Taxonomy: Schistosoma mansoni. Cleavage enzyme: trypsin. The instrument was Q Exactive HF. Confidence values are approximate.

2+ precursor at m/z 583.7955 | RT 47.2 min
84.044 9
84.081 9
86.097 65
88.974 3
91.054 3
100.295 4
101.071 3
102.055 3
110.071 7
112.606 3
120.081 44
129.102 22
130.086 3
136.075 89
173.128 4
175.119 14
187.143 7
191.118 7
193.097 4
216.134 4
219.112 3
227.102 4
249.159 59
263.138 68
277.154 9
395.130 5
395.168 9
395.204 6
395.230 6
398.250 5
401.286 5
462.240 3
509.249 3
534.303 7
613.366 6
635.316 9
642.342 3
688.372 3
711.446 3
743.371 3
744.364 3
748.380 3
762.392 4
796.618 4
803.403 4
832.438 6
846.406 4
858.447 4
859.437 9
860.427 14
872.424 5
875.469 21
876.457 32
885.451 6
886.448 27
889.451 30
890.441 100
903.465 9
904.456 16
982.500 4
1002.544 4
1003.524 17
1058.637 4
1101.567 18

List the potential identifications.
YLSN[Deamidated]RPATPF
Probability correct: 98%

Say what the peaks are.
86.097 -> immonium L/I, 120.081 -> immonium F, 136.075 -> immonium Y, 249.159 -> a2, 263.138 -> y2, 277.154 -> b2, 635.316 -> b5, 688.372 -> y6, 803.403 -> b7, 872.424 -> y8-H2O, 876.457 -> a8, 886.448 -> b8-H2O, 890.441 -> y8, 904.456 -> b8, 1003.524 -> y9

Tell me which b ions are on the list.
b2, b5, b7 and b8.

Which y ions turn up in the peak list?
y2, y6, y8 and y9.

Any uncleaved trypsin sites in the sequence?
There are none.

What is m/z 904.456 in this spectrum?
The annotation at m/z 904.456 is b8, which stands for the first 8 residues (YLSNRPAT), charge 1+.